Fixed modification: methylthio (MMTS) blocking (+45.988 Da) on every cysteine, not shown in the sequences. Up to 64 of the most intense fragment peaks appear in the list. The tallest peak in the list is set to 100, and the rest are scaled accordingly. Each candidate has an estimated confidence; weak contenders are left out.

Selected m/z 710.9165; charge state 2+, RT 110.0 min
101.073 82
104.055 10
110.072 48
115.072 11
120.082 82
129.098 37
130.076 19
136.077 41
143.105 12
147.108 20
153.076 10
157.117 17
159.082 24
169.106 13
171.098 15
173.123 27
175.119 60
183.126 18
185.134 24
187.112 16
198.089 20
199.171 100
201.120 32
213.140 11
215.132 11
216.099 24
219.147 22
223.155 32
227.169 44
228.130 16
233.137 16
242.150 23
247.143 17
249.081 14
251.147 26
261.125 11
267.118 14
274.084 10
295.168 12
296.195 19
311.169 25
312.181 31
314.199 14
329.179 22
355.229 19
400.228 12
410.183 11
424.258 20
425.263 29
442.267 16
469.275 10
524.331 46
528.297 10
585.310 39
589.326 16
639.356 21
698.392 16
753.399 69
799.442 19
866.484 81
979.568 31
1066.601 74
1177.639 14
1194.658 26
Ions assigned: 175.119 (y1 +R) | 312.181 (y2 +H) | 425.263 (y3 +L) | 524.331 (y4 +V) | 639.356 (y5 +D) | 753.399 (y6 +N) | 866.484 (y7 +L) | 979.568 (y8 +L) | 1066.601 (y9 +S) | 1194.658 (y10 +Q) | 442.267 (b4) | 1177.639 (y10-NH3) | 424.258 (b4-H2O) | 110.072 (imm(H))
Sequence: LLQSLLNDVLHR
ID confidence: 0.99
Formula: C63H109N19O18
Calculated mass: 1419.8198 Da
Bond coverage: 10 of 11
Precursor neutral mass: 1419.818 Da
Order not shown by the fragments: none

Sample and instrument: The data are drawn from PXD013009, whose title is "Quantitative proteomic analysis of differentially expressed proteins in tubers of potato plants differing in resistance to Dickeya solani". The sample derives from Solanum tuberosum. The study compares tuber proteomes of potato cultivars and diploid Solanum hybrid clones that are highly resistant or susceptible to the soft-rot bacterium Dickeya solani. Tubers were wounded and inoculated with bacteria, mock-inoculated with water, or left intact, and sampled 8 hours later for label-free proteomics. Recorded for this sample: material: tuber tissue. Peptides were generated by digestion with trypsin. Acquired on Q Exactive.